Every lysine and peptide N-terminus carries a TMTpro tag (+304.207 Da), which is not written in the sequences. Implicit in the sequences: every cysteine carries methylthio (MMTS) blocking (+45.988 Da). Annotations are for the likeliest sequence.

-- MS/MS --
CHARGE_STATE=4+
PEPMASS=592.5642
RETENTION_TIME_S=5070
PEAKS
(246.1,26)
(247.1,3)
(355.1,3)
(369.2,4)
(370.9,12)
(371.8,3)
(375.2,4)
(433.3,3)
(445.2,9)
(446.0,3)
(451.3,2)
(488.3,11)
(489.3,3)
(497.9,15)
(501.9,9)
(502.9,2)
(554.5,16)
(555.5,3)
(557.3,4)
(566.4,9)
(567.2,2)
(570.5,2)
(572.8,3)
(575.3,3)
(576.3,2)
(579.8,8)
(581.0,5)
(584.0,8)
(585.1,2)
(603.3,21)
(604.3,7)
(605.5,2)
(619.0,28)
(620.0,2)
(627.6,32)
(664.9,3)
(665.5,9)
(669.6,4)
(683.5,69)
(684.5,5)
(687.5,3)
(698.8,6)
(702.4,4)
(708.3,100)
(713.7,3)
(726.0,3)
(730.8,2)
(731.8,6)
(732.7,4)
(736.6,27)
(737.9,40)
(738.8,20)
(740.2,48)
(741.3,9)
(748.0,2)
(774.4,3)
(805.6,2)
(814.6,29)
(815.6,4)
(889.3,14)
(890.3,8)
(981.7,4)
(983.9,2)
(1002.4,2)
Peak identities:
y2 +AR	246.1
y3 +E	375.2
y4 +L	488.3
y5 +D	603.3
y6 2+ +H	370.9
y7 +C	889.3
y7 2+	445.2
y8 +I	1002.4
y8 2+	501.9
y9 2+ +E	566.4
y11 2+ +LE	687.5
b3 2+ +KQE	497.9
b4 2+ +L	554.5
b5 2+ +E	619.0
b6 2+ +E	683.5
b8 2+ +IC	814.6
b10 3+ +HD	627.6
b12 3+ +LE	708.3
b7 2+ or y6	740.2
y4 iso1	489.3
y5 iso1	604.3
y7 iso1	890.3
Top candidate: KQELEEICHDLEAR (confident)
Modified residues: only the fixed ones; Chemical formula: C88[13C]14H169N23[15N]4O32S2; From protein: Myosin-9 (MYH9, P35579); Protein's organism: Homo sapiens

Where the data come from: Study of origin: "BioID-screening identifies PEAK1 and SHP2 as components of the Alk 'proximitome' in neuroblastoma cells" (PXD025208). The biological source of the sample is Homo sapiens. Sample details: strain: neuroblastoma cell line expressing inducible ALK-BirA*; material: cells; extract: streptavidin pull-down of biotinylated proteins. The sample was digested using trypsin. Data were collected with CID fragmentation on Orbitrap Fusion Lumos. Low-resolution MS/MS; allow 0.5 m/z on fragment masses.